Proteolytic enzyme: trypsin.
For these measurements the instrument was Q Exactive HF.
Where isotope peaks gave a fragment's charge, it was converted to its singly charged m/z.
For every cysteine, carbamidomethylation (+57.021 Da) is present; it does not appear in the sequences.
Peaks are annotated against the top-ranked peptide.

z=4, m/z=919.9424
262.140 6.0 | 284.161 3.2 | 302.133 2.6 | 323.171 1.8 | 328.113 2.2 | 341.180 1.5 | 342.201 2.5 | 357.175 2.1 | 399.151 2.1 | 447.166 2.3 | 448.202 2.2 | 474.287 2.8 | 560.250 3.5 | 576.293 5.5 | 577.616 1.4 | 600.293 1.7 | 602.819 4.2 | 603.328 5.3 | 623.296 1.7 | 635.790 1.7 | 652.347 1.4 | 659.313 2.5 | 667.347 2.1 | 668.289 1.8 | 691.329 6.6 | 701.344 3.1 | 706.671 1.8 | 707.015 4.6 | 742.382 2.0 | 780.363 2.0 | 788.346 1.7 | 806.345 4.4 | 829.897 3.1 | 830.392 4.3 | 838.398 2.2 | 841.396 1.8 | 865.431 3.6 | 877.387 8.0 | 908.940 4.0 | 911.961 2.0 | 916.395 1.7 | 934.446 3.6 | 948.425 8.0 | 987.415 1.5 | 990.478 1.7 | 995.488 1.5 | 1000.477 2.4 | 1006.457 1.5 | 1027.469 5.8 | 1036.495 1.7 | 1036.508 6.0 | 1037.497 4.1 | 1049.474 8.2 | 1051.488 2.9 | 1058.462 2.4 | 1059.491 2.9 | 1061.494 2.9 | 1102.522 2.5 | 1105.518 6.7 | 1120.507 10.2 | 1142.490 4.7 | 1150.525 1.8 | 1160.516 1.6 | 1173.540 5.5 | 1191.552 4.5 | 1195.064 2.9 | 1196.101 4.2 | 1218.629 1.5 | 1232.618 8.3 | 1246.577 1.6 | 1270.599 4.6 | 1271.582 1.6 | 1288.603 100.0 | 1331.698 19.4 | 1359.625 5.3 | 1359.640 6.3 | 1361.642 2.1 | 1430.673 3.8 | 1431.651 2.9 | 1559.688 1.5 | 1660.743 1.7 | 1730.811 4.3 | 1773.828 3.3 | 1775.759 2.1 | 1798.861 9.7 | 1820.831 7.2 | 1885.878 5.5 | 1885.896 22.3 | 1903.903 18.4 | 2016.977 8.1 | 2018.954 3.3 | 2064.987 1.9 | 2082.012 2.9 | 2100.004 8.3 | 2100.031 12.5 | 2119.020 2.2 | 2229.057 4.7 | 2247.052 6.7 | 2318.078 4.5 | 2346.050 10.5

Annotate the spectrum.
1288.60 (y13), 1885.90 (b19-H2O), 1331.70 (b13), 1903.90 (b19), 2100.03 (b21-H2O), 2346.05 (y24), 1120.51 (y11), 1798.86 (b18-H2O), 1232.62 (b12), 1049.47 (y10), 2016.98 (b20), 948.43 (y9), 877.39 (y8), 2247.05 (b22), 691.33 (y6), 1359.64 (y14), 262.14 (y2), 1036.51 (b10), 1173.54 (y24^2), 576.29 (y5), 2229.06 (b22-H2O), 1270.60 (y13-H2O), 2318.08 (b23), 1191.55 (y12), 806.35 (y7), 830.39 (b16^2+i), 908.94 (b18^2), 1430.67 (y15), 865.43 (b17^2), 1773.83 (y18), 2018.95 (y21), 829.90 (b16^2), 1195.06 (b24^2), 302.13 (int TEA), 342.20 (b3), 1102.52 (y11-H2O), 1000.48 (b20-NH3^2), 328.11 (int PDD), 448.20 (y4), 399.15 (int PDDA), 357.18 (int LDGA), 780.36 (y16^2), 706.67 (b21^3), 788.35 (y7-H2O), 635.79 (y13-H2O^2), 1660.74 (y17), 1271.58 (y13-NH3), 1559.69 (y16), 341.18 (int PAAT)

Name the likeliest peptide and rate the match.
ILDGAEGKDHPVVPDDASSLTEAAPAATAADDKADDK (very strong, 99%)

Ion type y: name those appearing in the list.
y2, y4, y5, y6, y7, y8, y9, y10, y11, y12, y13, y14, y15, y16, y17, y18, y21 and y24.

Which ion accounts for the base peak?
Ion: y13. m/z: 1288.603. Corresponds to the last 13 residues (PAATAADDKADDK), charge 1+.

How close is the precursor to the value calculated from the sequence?
Compared with the calculated m/z (919.9420), the error amounts to +0.5 ppm.

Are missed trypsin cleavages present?
Yes, 2; the enzyme did not cut after K8 and K33.